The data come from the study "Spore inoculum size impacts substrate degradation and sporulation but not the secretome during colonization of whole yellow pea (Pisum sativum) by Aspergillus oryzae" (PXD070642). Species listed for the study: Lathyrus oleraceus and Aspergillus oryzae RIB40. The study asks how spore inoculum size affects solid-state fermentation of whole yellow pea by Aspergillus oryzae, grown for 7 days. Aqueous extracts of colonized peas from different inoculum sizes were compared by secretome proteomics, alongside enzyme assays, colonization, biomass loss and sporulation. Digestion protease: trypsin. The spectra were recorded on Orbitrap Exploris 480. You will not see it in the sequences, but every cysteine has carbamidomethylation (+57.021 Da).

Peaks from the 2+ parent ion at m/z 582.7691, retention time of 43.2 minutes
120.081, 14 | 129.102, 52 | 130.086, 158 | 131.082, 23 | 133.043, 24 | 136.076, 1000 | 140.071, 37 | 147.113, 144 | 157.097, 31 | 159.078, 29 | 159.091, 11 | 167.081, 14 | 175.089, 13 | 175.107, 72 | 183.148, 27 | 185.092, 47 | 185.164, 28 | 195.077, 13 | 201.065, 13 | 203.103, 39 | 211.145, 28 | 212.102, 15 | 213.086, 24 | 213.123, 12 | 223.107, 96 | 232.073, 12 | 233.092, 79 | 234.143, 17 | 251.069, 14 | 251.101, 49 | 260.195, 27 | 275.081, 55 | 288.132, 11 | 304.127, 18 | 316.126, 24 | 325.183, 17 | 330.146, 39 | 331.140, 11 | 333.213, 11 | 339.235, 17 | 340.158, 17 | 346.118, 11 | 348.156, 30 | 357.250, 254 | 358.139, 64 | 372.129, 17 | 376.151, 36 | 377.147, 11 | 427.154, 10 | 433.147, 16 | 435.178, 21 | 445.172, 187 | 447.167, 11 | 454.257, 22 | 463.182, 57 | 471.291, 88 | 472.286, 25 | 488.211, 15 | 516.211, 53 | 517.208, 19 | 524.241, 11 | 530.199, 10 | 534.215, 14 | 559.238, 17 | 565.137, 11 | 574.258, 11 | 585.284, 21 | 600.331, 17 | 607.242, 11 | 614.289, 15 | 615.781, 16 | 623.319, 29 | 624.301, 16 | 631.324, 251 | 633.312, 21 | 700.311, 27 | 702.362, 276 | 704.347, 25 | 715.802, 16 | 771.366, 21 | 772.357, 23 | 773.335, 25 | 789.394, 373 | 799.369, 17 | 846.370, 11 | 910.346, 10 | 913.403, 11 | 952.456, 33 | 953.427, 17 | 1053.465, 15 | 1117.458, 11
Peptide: no confident match
Measured neutral mass: 1163.524 Da